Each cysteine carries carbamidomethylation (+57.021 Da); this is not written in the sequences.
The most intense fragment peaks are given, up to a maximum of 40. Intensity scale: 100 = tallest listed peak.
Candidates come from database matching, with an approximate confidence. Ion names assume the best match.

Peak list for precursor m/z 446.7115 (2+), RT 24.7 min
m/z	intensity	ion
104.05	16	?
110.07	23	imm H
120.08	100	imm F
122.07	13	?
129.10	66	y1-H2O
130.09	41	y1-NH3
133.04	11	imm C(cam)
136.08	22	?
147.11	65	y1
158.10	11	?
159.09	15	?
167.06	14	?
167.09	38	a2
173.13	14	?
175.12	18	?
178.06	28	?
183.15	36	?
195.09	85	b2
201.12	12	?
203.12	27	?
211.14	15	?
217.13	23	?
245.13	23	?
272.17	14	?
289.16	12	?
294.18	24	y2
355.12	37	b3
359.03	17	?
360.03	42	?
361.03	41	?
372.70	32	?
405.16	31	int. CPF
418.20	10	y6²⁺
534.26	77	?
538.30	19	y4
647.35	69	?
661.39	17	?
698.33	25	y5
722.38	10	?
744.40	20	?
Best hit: GHCPFFK (0.98)
Formula: C42H57N11O9S
Share of listed intensity explained: 47%
Cleavages seen: 5 of 6
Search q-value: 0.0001
Order not shown by the fragments: P4-F5

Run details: Organism(s): Actinia fragacea. Conditions of this sample: extract: SDT buffer protein extract, trypsin digest. The sample was digested using trypsin. Which instrument and fragmentation? Q Exactive HF and HCD.